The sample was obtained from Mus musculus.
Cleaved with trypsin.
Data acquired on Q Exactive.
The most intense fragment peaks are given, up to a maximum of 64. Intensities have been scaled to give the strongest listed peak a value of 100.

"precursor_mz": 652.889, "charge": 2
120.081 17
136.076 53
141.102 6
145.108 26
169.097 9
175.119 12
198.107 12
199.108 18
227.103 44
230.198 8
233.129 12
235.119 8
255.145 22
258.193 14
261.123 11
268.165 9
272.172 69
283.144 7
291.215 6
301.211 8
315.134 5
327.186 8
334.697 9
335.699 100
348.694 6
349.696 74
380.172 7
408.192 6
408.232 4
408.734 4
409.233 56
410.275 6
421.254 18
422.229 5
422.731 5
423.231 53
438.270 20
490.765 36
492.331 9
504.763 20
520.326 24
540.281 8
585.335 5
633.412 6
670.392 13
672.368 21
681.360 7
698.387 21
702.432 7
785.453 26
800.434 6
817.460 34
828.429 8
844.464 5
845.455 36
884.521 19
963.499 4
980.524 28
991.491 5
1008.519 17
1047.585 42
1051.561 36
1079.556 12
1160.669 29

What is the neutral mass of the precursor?
From (m/z − 1.00728) × 2 we get 1303.763 Da.

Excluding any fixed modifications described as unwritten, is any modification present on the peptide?
Yes, it is modified: an iTRAQ 4-plex tag on the N-terminus.

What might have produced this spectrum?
{"[+144.1021]-IYVISLAEPR": "confident, 99%"}

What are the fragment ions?
imm Y (136.08) | intact tag (145.11) | y1 (175.12) | a1 (230.20) | y2-NH3 (255.15) | b1 (258.19) | y2 (272.17) | b2 (421.25) | a3 (492.33) | b3 (520.33) | y5 (585.34) | b4 (633.41) | y6 (672.37) | b5-H2O (702.43) | y7 (785.45) | y8 (884.52) | y9 (1047.59)

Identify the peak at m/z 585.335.
The signal at m/z 585.335 is annotated y5: the last 5 residues (LAEPR), charge 1+.